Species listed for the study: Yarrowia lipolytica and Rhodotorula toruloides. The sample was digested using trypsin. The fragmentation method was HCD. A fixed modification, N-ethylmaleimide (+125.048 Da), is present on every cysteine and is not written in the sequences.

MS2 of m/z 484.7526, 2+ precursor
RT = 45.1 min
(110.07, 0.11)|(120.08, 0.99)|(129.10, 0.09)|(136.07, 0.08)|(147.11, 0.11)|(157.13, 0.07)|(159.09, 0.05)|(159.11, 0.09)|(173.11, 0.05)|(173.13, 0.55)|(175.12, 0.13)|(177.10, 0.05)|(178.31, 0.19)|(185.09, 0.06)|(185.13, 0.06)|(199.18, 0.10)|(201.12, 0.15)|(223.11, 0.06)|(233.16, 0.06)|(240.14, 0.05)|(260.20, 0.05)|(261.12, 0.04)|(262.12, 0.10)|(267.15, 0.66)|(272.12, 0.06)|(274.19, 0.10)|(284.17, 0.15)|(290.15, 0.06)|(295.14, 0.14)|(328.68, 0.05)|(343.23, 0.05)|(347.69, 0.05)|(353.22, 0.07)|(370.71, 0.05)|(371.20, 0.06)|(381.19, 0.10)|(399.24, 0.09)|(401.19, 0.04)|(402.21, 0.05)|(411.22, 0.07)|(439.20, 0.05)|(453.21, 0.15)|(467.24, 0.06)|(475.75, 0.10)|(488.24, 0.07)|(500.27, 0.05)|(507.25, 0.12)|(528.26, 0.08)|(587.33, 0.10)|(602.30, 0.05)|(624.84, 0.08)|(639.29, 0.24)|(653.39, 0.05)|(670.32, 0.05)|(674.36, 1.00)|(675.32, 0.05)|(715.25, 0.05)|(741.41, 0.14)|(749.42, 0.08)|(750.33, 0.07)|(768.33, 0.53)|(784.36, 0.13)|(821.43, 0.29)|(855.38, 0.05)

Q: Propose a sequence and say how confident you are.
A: FFSGFVHK
Posterior probability: 0.99

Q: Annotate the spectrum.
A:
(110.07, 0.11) immonium H|(120.08, 0.99) immonium F|(129.10, 0.09) y1-H2O|(136.07, 0.08) none|(147.11, 0.11) y1|(157.13, 0.07) none|(159.09, 0.05) none|(159.11, 0.09) none|(173.11, 0.05) none|(173.13, 0.55) none|(175.12, 0.13) none|(177.10, 0.05) none|(178.31, 0.19) none|(185.09, 0.06) none|(185.13, 0.06) none|(199.18, 0.10) none|(201.12, 0.15) none|(223.11, 0.06) none|(233.16, 0.06) none|(240.14, 0.05) none|(260.20, 0.05) none|(261.12, 0.04) none|(262.12, 0.10) none|(267.15, 0.66) a2|(272.12, 0.06) none|(274.19, 0.10) none|(284.17, 0.15) y2|(290.15, 0.06) none|(295.14, 0.14) b2|(328.68, 0.05) y6-H2O(2+)|(343.23, 0.05) none|(347.69, 0.05) none|(353.22, 0.07) none|(370.71, 0.05) none|(371.20, 0.06) none|(381.19, 0.10) none|(399.24, 0.09) none|(401.19, 0.04) none|(402.21, 0.05) y7-H2O(2+)|(411.22, 0.07) y7(2+)|(439.20, 0.05) none|(453.21, 0.15) none|(467.24, 0.06) none|(475.75, 0.10) p-H2O(2+)|(488.24, 0.07) none|(500.27, 0.05) none|(507.25, 0.12) none|(528.26, 0.08) none|(587.33, 0.10) y5|(602.30, 0.05) none|(624.84, 0.08) none|(639.29, 0.24) none|(653.39, 0.05) none|(670.32, 0.05) none|(674.36, 1.00) y6|(675.32, 0.05) none|(715.25, 0.05) none|(741.41, 0.14) none|(749.42, 0.08) none|(750.33, 0.07) none|(768.33, 0.53) none|(784.36, 0.13) none|(821.43, 0.29) y7|(855.38, 0.05) none